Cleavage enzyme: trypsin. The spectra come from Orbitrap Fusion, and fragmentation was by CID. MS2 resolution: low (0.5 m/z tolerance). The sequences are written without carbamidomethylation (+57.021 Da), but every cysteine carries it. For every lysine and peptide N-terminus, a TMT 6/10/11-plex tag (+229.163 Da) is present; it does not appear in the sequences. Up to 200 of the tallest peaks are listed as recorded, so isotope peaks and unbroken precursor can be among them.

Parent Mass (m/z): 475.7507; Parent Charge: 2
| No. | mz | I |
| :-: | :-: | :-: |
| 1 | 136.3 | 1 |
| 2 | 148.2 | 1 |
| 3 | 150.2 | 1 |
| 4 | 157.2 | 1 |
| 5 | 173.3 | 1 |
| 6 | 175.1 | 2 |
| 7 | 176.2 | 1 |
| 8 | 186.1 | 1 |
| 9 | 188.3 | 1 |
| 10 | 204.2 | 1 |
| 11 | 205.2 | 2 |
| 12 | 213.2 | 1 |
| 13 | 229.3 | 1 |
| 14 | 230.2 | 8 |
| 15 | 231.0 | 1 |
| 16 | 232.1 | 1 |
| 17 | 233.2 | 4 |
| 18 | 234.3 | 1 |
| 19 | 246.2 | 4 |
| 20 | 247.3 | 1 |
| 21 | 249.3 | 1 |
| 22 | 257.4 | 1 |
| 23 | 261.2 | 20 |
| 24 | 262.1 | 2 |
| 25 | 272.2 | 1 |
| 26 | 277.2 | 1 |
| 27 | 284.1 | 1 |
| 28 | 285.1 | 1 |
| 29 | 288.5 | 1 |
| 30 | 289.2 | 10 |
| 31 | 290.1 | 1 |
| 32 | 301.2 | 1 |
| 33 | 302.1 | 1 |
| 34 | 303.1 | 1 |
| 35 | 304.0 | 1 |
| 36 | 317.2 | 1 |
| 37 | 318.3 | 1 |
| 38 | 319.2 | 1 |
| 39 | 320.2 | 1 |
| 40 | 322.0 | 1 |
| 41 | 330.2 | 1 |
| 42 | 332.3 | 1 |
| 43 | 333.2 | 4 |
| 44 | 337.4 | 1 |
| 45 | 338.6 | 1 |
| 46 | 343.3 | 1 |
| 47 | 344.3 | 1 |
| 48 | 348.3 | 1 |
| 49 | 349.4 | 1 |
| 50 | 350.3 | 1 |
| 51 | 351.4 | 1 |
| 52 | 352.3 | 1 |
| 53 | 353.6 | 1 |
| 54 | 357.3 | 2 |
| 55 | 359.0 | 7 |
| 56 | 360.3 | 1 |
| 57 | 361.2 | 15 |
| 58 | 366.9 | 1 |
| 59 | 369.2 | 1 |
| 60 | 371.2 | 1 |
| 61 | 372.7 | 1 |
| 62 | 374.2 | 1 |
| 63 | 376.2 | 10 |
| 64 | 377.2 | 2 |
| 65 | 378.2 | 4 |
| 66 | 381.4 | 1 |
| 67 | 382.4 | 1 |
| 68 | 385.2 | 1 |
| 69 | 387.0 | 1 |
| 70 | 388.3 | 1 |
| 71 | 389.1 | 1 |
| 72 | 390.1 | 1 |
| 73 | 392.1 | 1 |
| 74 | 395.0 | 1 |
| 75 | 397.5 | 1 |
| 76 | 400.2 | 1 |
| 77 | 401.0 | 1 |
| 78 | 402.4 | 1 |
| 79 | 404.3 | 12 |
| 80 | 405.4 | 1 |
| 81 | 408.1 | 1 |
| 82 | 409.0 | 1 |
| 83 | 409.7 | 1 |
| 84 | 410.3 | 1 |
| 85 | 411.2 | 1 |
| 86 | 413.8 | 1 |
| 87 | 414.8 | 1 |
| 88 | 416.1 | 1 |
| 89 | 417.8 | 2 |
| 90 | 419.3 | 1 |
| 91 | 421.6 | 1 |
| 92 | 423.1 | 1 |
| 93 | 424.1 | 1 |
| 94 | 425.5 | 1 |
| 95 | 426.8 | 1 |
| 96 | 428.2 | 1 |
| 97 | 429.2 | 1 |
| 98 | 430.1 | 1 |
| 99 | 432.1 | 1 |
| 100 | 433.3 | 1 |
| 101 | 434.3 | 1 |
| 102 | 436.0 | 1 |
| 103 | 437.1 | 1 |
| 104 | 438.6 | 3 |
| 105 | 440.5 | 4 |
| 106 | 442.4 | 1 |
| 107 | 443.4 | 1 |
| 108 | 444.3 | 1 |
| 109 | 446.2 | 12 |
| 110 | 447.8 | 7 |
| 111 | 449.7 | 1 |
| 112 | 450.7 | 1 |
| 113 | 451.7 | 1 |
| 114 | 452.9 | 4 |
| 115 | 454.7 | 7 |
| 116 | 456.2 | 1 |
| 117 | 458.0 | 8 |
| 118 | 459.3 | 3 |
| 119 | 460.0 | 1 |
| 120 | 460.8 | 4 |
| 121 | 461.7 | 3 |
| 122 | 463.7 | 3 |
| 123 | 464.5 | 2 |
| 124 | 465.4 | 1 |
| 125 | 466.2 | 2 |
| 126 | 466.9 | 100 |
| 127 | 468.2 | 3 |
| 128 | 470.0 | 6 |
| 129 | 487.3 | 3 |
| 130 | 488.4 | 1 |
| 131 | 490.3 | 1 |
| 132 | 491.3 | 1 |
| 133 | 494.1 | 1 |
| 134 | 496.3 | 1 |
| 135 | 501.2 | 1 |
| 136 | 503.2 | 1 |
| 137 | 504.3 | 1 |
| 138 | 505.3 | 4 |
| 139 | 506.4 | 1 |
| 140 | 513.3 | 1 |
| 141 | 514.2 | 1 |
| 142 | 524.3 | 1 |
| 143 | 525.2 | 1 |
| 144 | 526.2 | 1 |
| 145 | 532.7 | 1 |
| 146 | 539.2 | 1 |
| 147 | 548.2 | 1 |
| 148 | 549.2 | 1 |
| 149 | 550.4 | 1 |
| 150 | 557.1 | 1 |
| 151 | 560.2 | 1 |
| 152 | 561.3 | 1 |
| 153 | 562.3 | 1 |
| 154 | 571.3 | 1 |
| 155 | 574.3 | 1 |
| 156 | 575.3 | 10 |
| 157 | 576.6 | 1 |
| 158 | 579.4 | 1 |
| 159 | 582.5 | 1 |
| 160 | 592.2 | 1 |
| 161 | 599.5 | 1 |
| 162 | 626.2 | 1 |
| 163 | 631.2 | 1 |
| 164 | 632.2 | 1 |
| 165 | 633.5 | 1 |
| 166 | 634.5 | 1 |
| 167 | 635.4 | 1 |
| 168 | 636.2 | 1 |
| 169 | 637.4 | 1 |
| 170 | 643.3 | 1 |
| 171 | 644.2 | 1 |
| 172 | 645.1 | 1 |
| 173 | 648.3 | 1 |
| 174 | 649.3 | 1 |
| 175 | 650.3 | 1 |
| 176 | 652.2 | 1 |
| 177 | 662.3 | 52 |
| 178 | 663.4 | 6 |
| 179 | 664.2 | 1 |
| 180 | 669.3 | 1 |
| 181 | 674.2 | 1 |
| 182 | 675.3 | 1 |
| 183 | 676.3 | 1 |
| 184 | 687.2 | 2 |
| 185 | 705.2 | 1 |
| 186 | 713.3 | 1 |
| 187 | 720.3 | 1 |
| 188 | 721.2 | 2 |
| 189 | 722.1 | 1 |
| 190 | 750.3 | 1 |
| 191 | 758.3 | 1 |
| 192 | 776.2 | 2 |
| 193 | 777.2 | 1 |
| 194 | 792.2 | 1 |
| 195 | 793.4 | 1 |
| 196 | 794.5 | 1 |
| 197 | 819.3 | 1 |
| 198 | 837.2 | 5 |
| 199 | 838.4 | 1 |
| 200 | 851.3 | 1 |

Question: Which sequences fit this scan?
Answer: M[+15.9949]AGSPSR
ID confidence: 0.98

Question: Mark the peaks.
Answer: y3 at 359.0; y4 at 446.2; precursor-H2O++ at 466.9; b3-H2O at 487.3; b3-H2O isotope at 488.4; b3 at 505.3; b3 isotope at 506.4; b6 at 776.2; b6 isotope at 777.2

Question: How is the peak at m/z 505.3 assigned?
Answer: Peak m/z 505.3 -> b3: the first 3 residues (MAG), charge 1+.

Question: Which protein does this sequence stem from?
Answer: Ammonium transporter Rh type B (RHBG, Q9H310), residues 1 to 7.

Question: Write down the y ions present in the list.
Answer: y3 and y4.

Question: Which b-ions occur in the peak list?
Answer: b3 and b6.